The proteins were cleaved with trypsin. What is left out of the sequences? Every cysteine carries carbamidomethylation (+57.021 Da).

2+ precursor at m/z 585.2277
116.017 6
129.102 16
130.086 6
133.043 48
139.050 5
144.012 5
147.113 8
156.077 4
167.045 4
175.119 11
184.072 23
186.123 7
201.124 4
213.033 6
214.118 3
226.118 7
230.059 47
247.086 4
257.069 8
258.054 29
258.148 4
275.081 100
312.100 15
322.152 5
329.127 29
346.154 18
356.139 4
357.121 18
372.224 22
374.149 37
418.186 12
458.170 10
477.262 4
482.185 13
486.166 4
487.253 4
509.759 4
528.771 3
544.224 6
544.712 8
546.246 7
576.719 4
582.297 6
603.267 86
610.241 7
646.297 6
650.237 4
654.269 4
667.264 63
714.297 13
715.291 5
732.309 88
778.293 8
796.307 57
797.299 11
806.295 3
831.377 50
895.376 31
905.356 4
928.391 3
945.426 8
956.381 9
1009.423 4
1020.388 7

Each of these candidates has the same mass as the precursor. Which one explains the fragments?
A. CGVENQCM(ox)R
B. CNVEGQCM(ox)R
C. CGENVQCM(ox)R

It's B: CNVEGQCM(ox)R. Ion types: b and y; matched: 5 for A, 10 for B and 5 for C.

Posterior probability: 0.99
Marked peaks:
y1	175.119
y2	322.152
y3	482.185
y4	610.241
y5	667.264
y6	796.307
y7	895.376
y8	1009.423
b2	275.081
b3	374.149
y3-CH4SO	418.186
y4-CH4SO	546.246
y5-CH4SO	603.267
y5-NH3	650.237
y6-CH4SO	732.309
y6-H2O	778.293
y7-CH4SO	831.377
y8-CH4SO	945.426
b2-H2O	257.069
b2-NH3	258.054
b3-H2O	356.139
b3-NH3	357.121
b4-NH3	486.166
a1	133.043
a2	247.086
a3	346.154
prec-NH3(2+)	576.719
internal NV-CO	186.123
internal NV	214.118